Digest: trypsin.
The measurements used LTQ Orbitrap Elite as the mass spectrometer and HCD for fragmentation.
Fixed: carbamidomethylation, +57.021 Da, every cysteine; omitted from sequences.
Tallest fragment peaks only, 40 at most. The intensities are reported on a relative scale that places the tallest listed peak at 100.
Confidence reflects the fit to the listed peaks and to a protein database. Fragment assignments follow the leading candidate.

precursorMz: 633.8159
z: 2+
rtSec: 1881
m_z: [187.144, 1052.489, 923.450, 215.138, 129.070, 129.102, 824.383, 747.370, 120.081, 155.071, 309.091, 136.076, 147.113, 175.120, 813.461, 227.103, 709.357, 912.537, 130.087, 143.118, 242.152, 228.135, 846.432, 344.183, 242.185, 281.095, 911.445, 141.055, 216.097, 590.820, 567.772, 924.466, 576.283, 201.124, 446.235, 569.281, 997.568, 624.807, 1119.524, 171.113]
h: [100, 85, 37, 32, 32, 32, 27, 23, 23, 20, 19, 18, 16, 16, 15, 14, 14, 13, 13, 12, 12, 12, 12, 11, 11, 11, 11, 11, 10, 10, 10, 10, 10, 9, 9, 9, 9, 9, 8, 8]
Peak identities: {"175.120": "y1 +R", "709.357": "y5", "824.383": "y6 +D", "923.450": "y7 +V", "1052.489": "y8 +E", "215.138": "b2 +TI", "344.183": "b3 +E", "911.445": "b8-H2O", "187.144": "a2", "624.807": "precursor-H2O^2", "136.076": "Imm-Y"}
Best hit: TIEVDEELYR - confident, 99%
Mods: none | Monoisotopic mass: 1265.6139 Da | Share of listed intensity explained: 47% | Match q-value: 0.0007 | Stretches of unproven order: T1-I2, E6-Y9